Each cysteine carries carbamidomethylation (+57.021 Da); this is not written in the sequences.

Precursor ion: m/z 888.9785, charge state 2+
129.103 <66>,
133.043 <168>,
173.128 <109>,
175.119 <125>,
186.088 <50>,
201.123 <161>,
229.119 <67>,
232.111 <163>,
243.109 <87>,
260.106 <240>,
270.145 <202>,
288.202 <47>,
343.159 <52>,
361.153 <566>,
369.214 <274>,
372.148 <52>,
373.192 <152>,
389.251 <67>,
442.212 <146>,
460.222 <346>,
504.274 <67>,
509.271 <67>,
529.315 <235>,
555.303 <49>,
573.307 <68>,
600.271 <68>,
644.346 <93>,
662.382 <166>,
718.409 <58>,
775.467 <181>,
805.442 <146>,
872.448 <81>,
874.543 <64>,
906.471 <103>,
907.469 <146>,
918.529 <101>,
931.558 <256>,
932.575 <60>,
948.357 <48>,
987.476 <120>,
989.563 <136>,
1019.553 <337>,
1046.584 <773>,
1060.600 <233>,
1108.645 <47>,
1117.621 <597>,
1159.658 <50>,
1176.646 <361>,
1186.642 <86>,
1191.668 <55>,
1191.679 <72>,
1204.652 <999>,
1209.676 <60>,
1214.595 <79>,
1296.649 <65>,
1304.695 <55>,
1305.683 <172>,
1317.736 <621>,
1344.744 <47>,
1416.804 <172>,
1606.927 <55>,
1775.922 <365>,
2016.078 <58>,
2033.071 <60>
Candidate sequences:
- SICVLSAN[+0.9840]GVISSVTLR (confidence 99%)
Mods: deamidation on N8; Elemental formula: C75H133N21O26S; Calculated mass: 1775.9451 Da; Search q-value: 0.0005; Residues whose order the peaks leave open: S1-I2, S12-V14
Peak annotations:
133.043,Imm-C(cam)
173.128,a2
175.119,y1
201.123,b2
232.111,internal CV-CO
260.106,internal CV
288.202,y2
343.159,internal AN[+0.9840]GV
361.153,b3
373.192,internal ICV
389.251,y3
442.212,b4-H2O
460.222,b4
573.307,b5
662.382,y6
775.467,y7
874.543,y8
931.558,y9
1046.584,y10
1117.621,y11
1186.642,y12-H2O
1204.652,y12
1317.736,y13
1416.804,y14

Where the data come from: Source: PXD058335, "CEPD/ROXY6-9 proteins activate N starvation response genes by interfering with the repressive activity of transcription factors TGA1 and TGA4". Sample source (organism): Arabidopsis thaliana. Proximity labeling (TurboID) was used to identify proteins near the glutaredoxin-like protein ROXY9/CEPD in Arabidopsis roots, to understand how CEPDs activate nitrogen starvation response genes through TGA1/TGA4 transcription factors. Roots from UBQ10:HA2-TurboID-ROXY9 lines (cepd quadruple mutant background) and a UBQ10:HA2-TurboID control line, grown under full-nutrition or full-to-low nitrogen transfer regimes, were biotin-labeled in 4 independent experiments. Proteins were subjected to digestion with trypsin. Measured on Q Exactive HF. Charge deconvolution was applied to those fragments whose charge was readable.